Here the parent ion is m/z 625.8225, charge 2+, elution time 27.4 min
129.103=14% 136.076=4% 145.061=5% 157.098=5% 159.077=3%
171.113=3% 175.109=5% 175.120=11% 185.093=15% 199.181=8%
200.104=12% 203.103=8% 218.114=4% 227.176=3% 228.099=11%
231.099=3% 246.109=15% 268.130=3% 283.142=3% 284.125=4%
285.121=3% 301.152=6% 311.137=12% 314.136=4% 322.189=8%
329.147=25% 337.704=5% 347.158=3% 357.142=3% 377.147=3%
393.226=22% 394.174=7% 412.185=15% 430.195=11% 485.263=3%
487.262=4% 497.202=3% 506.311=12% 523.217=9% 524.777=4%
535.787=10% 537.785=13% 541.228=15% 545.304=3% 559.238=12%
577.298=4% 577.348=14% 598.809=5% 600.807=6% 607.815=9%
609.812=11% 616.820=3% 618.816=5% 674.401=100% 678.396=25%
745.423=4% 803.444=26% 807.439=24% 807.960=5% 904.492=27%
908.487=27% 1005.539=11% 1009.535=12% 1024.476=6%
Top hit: SGTTTEPAIAFR
Assignment confidence: good
Alternatives: SGTTTEPALAFR - speculative
Formula: C54H87N15O19
Calculated mass: 1249.6303 Da
Precursor mass error: +0.1 ppm
Intensity explained: 53%
Measured neutral mass: 1249.630 Da
Order not shown by the fragments: S1-G2
Ion assignments for the leading candidate:
674.401,y6+
904.492,y8+
803.444,y7+
329.147,b4-H2O+
393.226,y3+
246.109,b3+
185.093,int(TT-H2O)
577.348,y5+
559.238,b6-H2O+
506.311,y4+
430.195,b5-H2O+
1005.539,y9+
228.099,b3-H2O+
175.120,y1+
322.189,y2+
203.103,int(TT)
337.704,y6++
145.061,b2+
175.109,int(TT-CO)
218.114,a3+
616.820,parent-H2O++
347.158,b4+
231.099,int(TE)
159.077,int(GT)

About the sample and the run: Digestion enzyme: trypsin. For these measurements the instrument was Orbitrap Fusion Lumos and fragmentation was done by HCD.